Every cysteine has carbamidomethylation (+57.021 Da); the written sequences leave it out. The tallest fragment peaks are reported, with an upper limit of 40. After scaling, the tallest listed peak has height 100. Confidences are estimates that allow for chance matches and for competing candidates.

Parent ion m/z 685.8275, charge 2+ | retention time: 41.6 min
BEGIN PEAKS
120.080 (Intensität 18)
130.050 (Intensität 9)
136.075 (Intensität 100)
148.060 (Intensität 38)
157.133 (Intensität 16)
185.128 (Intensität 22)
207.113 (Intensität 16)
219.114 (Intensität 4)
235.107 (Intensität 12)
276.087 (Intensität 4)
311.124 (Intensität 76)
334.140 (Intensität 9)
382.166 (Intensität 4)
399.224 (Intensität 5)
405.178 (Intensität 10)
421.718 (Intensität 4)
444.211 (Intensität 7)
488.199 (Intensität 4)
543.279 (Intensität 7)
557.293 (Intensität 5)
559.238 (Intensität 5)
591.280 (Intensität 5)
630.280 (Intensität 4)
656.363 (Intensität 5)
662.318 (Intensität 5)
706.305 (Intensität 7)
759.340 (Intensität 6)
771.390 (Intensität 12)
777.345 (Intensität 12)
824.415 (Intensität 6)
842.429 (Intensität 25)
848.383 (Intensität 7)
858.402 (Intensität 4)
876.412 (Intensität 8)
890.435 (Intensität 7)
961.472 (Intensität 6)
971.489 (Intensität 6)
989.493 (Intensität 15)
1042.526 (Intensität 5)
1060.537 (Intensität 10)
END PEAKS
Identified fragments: 120.080 (imm(F)); 130.050 (y1-H2O); 136.075 (imm(Y)); 148.060 (y1); 157.133 (a2); 185.128 (b2); 207.113 (AY-CO internal); 219.114 (AF internal); 235.107 (AY internal); 311.124 (y2); 334.140 (DAF internal); 382.166 (y3); 399.224 (b4); 405.178 (DAFA internal); 543.279 (b6); 656.363 (b7); 771.390 (b8); 824.415 (b9-H2O); 842.429 (b9); 971.489 (b10-H2O); 989.493 (b10); 1042.526 (b11-H2O); 1060.537 (b11)
Sequences that fit:
1. ALVDSGIDAFAYE | 99%
Elemental formula: C62H91N13O22 | Theoretical neutral mass: 1369.6402 Da | Mass error: +0.2 ppm | Matched intensity: 81% | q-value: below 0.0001 | Termini: one end was not made by the enzyme

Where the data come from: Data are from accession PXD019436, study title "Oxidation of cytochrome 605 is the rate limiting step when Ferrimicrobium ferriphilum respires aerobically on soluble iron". Source organism: Ferrimicrobium acidiphilum DSM 19497. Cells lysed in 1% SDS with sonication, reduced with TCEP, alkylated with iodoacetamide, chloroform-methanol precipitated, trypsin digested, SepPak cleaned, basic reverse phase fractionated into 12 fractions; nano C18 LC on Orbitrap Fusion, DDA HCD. Recorded for this sample: strain: DSM 19497; material: cells. Digestion protease: trypsin. The measurements used Orbitrap Fusion as the mass spectrometer and HCD for fragmentation.